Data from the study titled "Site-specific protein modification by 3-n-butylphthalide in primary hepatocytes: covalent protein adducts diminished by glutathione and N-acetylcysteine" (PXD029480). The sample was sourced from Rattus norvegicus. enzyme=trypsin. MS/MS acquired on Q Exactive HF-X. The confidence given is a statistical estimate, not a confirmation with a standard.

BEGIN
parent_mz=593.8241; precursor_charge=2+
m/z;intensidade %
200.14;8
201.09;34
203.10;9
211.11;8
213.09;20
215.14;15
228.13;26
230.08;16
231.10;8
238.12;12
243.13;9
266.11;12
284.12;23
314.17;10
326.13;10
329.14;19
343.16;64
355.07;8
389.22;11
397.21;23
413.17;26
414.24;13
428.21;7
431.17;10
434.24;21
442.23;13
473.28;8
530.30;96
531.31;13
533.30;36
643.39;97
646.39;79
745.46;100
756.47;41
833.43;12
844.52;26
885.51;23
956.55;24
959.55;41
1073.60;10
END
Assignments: 203.10 = a2, 213.09 = b2-18, 231.10 = b2, 284.12 = b3-18, 314.17 = internal AEI, 413.17 = b4-18, 431.17 = b4, 473.28 = y4, 530.30 = y5, 643.39 = y6, 756.47 = y7, 885.51 = y8, 956.55 = y9
Likeliest peptide: ETAEILGANIR
Estimated confidence: 99%
Modified residues: none
Elemental formula: C50H87N15O18
Calculated mass: 1185.6354 Da
Observed mass: 1185.634 Da
Specificity: one end was not made by the enzyme